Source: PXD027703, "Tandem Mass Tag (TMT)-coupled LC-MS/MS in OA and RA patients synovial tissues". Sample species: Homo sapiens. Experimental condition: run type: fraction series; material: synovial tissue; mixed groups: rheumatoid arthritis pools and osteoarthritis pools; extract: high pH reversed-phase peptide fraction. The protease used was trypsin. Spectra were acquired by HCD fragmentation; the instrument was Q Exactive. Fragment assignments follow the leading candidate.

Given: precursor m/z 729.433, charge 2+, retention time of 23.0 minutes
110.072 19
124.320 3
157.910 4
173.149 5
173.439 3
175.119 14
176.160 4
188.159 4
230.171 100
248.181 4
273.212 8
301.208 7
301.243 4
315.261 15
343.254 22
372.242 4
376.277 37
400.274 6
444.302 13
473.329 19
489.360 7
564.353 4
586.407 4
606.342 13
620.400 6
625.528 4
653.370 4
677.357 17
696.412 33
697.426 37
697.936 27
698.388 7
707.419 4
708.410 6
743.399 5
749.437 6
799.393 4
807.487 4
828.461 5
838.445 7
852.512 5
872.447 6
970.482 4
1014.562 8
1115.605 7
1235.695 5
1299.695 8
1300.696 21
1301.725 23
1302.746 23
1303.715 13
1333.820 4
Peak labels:
ion	m/z
y1 +K(tmt)	376.277
y2 +I	489.360
y3 +M	620.400
y4 +E	749.437
y6 +HQ	1014.562
y7 +T	1115.605
b1 +(tmt)-I	343.254
b2 +T	444.302
a1	315.261
immonium H	110.072
whole tag	230.171
Proposed peptide: (tmt)-ITHQEMIK(tmt)
Est. probability: 0.99
Calculated monoisotopic mass: 1456.8478 Da | Intensity explained: 38% | Bonds covered: 6 of 7 | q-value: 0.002 | Species: Homo sapiens | Order not shown by the fragments: H3-Q4